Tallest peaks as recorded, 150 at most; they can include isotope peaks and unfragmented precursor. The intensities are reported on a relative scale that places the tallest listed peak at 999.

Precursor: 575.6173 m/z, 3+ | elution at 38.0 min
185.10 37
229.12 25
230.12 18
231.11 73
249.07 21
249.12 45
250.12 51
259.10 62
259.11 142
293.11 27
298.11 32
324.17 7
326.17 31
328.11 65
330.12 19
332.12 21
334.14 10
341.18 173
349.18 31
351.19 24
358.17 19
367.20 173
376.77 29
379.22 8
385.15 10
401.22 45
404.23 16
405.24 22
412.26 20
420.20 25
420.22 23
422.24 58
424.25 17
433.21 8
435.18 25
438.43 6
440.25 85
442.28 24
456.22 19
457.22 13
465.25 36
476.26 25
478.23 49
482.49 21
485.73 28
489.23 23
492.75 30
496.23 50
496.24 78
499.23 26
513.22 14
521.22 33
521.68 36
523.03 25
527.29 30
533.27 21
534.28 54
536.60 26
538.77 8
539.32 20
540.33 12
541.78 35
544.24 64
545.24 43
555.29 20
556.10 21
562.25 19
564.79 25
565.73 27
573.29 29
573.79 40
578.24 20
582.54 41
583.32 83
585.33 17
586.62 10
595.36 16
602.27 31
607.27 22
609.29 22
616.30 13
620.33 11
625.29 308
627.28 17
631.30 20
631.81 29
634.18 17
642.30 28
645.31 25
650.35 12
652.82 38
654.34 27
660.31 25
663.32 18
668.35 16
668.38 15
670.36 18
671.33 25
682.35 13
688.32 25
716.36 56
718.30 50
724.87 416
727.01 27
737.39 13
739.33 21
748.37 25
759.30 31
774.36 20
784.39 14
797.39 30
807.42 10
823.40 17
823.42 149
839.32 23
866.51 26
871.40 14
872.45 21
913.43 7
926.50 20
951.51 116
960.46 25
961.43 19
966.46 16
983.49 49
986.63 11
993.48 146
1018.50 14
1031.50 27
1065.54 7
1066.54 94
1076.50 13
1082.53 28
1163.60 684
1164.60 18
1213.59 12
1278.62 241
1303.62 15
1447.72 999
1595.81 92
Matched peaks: y10+ at 1163.60, y13++ at 724.87, y5+ at 625.29, y11+ at 1278.62, y3+ at 367.20, internal-PDK at 341.18, y7+ at 823.42, b2-H2O+ at 259.11, y8+ at 951.51, y9+ at 1066.54, y14+ at 1595.81, internal-PDKV at 440.25, y4+ at 496.24, b5-H2O+ at 544.24, internal-EE at 259.10, y13-NH3++ at 716.36, y4-H2O+ at 478.23, b9-H2O+ at 983.49, a2+ at 249.12, b5-H2O+ iso1 at 545.24, y10-NH3++ at 573.79, b10-H2O++ at 541.78, internal-VEEY at 521.22, y3-H2O+ at 349.18, y10-H2O++ at 573.29, y11-NH3++ iso1 at 631.81, b10-H2O+ at 1082.53, internal-LD at 229.12, y8++ at 476.26, y5-H2O+ at 607.27, internal-PDKVV at 539.32, y11-NH3++ at 631.30, b5+ at 562.25, y10+ iso1 at 1164.60, internal-PDKVV iso1 at 540.33, b3+ at 334.14, internal-FGLD at 433.21
Putative peptide: EFGLDPDKVVEEYGK
Estimated confidence: 99%
Modifications: none
Monoisotopic mass: 1723.8305 Da
Precursor error: -0.2 ppm
Intensity explained: 50%
From protein: Ferritin-like superfamily protein (CCNA_03593, A0A0H3CDI1)
Position in protein: 275-289
Organism: Caulobacter vibrioides

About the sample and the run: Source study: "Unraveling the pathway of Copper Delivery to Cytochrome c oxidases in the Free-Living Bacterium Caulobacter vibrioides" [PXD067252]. This sample is of Caulobacter vibrioides NA1000 origin. Experimental condition: strain: NA1000; material: whole cells. Proteolysis: trypsin. Instrument: timsTOF Pro.